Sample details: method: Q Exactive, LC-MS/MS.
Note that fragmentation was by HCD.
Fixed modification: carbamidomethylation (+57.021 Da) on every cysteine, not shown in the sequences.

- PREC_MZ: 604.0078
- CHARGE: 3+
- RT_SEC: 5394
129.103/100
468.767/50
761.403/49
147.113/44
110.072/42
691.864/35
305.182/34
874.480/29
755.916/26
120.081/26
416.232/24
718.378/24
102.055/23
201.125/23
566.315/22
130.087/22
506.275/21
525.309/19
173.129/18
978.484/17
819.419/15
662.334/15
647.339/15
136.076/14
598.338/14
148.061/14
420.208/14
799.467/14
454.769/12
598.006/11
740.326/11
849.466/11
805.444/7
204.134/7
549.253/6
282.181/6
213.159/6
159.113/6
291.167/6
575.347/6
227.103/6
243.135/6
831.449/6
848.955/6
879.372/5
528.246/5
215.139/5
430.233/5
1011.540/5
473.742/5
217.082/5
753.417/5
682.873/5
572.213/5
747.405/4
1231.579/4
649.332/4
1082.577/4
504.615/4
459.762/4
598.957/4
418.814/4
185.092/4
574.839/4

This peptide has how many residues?
A total of 17 residues.

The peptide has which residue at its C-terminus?
Residue: lysine (K).

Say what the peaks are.
* 147.113 = y1
* 305.182 = y3
* 420.208 = y4
* 549.253 = y5
* 662.334 = y6
* 761.403 = y7
* 874.480 = y8
* 1011.540 = y9
* 506.275 = y9^2
* 1082.577 = y10
* 691.864 = y13^2
* 755.916 = y14^2
* 805.444 = y15^2
* 848.955 = y16^2
* 566.315 = y16^3
* 201.125 = b2
* 799.467 = b8
* 468.767 = b9^2
* 525.309 = b10^2
* 574.839 = b11^2
* 753.417 = b14^2
* 129.103 = y1-18
* 130.087 = y1-17
* 647.339 = y12-18^2
* 682.873 = y13-18^2
* 747.405 = y14-17^2
* 282.181 = b3-18
* 459.762 = b9-18^2
* 173.129 = a2
* 598.006 = p-18^3
* 598.338 = p-17^3
* 213.159 = internal IV
* 215.139 = internal LE-28
* 243.135 = internal LE
* 102.055 = imm. E
* 110.072 = imm. H

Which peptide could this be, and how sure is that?
#1 LSVKAQTAHIVLEDGTK - confident